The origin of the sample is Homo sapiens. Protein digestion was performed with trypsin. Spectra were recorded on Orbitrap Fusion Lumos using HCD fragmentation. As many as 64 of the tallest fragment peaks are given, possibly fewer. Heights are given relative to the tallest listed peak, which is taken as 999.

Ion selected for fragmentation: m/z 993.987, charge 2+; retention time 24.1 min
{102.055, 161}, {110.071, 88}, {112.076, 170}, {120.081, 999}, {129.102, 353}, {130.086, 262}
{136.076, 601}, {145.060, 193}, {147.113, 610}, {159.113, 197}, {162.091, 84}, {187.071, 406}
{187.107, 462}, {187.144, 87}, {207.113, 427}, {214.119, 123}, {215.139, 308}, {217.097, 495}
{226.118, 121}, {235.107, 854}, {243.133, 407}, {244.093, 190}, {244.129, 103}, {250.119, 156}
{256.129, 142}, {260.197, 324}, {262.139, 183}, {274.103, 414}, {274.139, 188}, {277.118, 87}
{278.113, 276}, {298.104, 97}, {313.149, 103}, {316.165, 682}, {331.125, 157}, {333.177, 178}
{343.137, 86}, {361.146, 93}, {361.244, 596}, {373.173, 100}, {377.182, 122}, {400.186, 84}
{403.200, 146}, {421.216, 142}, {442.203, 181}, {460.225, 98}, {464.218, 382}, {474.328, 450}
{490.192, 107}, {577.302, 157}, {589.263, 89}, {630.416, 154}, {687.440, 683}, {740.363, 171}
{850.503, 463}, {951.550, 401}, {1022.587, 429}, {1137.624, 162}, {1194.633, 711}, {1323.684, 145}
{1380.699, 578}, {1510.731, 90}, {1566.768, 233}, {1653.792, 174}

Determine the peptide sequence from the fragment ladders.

With m/z 993.987 and charge 2+, the precursor has a neutral mass of 1985.959 Da.

Starting from water plus a proton (19.018), the y series reads from the C-terminus:
y1 147.113: +128.095 = K
y2 260.197: +113.084 = L/I
y3 361.244: +101.047 = T
y4 474.328: +113.084 = L/I
y 630.416: +156.088 = a mass that would fit R, or G + V
y 687.440: +57.024 = G
y 850.503: +163.063 = Y
y 951.550: +101.047 = T
y 1022.587: +71.037 = A
y 1137.624: +115.037 = D
y 1194.633: +57.009 = G
y 1323.684: +129.051 = E
y 1380.699: +57.015 = G
y 1566.768: +186.069 = a mass that would fit W, or A + D, or E + G
y 1653.792: +87.024 = S
MH+ minus the last y ion: 333.17 = an unassigned stretch

Reading, N- to C-terminus: [333.17]S[186.069]GEGDATYG[156.088]LTLK (unresolved stretches are given as masses). Mass does not tell L from I, so L stands for either.

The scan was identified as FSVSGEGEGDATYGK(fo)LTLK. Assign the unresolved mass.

333.17: FSV, 333.169 by calculation
186.069: GE, 186.064 by calculation
156.088: K(fo), 156.090 by calculation
Whole peptide: calculated 1985.958 Da, measured 1985.959.

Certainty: 90%
Annotation: {"Imm-F": 120.081, "b2": 235.107, "y11": 1194.633, "y6": 687.440, "b3-H2O": 316.165, "y1": 147.113, "Imm-Y": 136.076, "y3": 361.244, "y13": 1380.699, "b2-H2O": 217.097, "y7": 850.503, "internal-SV": 187.107, "y4": 474.328, "y9": 1022.587, "a2": 207.113, "internal-SGE": 274.103, "internal-GE": 187.071, "y8": 951.550, "y1-H2O": 129.102, "y2": 260.197, "internal-LT": 215.139, "y1-NH3": 130.086, "y15": 1566.768, "internal-SV-CO": 159.113, "internal-SG": 145.060, "internal-GEG": 244.093, "internal-SVS": 274.139, "y16": 1653.792, "y10": 1137.624, "Imm-E": 102.055, "internal-SGEG": 331.125, "y5": 630.416, "b4-H2O": 403.200, "y12": 1323.684, "internal-SVS-H2O": 256.129, "internal-GK(fo)": 214.119, "internal-YGK(fo)": 377.182, "internal-VSG-H2O": 226.118, "internal-VSG": 244.129, "internal-VSGE": 373.173, "b6-H2O": 589.263, "internal-LT-CO": 187.144}